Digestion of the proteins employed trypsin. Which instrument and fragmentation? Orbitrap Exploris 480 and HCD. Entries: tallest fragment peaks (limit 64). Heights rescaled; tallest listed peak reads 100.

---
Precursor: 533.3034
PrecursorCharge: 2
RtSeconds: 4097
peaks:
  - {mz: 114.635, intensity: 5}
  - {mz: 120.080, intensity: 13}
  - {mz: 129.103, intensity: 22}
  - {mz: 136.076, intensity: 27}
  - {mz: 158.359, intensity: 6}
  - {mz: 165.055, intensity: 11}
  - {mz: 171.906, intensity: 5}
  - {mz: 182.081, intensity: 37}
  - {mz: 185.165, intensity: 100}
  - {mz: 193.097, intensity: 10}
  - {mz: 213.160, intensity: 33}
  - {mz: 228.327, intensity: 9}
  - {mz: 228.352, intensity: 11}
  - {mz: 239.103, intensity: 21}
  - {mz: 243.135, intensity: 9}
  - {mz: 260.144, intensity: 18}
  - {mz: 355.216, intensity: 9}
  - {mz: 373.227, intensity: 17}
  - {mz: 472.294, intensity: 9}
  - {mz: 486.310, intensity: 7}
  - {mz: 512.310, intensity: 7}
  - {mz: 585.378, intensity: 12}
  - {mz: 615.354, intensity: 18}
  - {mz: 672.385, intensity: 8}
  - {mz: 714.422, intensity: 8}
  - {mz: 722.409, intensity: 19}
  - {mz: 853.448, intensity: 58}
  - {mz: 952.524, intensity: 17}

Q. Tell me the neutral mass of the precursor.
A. (m/z − 1.00728) × 2 = 1064.592 Da.

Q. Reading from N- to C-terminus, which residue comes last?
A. Y (tyrosine).

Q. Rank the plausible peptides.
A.
#1 IVMKILEGY	firm

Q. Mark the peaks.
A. y1 = 182.08 | y2 = 239.10 | y6 = 722.41 | y7 = 853.45 | y8 = 952.52 | b2 = 213.16 | b4 = 472.29 | b5 = 585.38 | a2 = 185.17 | internal-LE = 243.14 | internal-MK = 260.14 | internal-MKI = 373.23 | internal-MKIL = 486.31 | Imm-Y = 136.08

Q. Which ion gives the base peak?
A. The m/z 185.165 peak is a2, meaning the first 2 residues (IV), charge 1+, minus CO.